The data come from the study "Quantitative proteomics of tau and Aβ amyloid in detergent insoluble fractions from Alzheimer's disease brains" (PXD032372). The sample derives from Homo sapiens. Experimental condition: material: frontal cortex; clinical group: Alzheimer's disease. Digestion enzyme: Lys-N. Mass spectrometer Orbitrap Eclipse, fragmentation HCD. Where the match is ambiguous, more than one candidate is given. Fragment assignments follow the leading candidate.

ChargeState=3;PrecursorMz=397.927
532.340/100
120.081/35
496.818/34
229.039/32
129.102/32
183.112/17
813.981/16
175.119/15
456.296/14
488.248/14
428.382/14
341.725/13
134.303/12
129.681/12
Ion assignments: 175.119 y1; 456.296 y4; 496.818 y9^2+; 532.340 y10^2+; 183.112 b2-NH3
Candidate peptides:
- KAARLPVAPLR: 0.90
Modifications: none | Formula: C54H98N18O12 | Theoretical neutral mass: 1190.7612 Da | Share of listed intensity explained: 50%